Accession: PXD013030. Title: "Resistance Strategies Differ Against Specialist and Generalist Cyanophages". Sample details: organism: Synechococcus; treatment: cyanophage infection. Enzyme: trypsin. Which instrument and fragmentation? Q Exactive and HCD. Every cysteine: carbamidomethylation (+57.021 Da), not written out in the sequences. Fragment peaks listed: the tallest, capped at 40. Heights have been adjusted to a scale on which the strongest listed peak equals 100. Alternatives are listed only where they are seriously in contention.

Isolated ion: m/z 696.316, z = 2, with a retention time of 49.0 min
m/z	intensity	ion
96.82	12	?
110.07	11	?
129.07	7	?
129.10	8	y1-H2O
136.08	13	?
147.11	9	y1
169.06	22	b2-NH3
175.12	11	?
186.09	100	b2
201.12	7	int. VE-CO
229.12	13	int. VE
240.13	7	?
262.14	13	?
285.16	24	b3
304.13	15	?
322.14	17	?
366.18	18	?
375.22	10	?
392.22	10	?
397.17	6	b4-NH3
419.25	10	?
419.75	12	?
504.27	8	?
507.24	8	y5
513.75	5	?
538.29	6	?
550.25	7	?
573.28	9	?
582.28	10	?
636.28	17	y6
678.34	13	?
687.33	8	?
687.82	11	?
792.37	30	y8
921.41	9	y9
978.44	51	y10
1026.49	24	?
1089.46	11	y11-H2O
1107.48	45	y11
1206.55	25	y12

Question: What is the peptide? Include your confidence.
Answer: {"GQVEGQ[Deamidated]GVEDGTSK": "very strong, 99%"}